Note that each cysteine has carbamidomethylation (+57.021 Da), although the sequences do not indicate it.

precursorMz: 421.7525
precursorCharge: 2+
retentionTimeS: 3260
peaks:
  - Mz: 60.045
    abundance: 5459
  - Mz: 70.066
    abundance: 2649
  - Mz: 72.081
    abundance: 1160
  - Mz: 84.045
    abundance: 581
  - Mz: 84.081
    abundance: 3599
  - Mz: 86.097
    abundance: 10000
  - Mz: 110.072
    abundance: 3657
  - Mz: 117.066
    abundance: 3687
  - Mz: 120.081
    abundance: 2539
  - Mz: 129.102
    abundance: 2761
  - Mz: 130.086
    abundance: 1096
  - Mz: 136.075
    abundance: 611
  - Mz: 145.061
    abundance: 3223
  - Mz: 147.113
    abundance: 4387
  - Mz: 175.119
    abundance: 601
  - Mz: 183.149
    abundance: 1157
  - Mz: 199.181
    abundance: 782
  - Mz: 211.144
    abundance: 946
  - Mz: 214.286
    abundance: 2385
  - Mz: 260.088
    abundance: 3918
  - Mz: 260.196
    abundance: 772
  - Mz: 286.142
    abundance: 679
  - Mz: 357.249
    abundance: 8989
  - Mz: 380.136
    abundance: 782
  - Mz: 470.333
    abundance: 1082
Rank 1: SGDLLPLK 0.50 or SGDILPLK 0.50
The sequence fits with Ile and with Leu.
Precursor neutral mass: 841.490 Da
Peaks accounted for, taking the likeliest candidate:
86.097: immonium L/I
357.249: y3
60.045: a1
147.113: y1
260.088: b3
117.066: a2
84.081: immonium K-NH3
145.061: b2
129.102: y1-H2O
70.066: immonium P
183.149: internal-LP-CO
130.086: y1-NH3
470.333: y4
211.144: internal-LP
260.196: y2
286.142: internal-GDL

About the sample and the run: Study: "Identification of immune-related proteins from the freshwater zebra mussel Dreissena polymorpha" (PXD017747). Sample from Dreissena polymorpha. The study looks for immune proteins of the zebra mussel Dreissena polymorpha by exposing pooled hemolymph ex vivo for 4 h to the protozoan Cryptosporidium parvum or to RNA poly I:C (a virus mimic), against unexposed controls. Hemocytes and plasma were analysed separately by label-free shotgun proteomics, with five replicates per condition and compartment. Proteins were digested with trypsin. These spectra were measured on Q Exactive HF.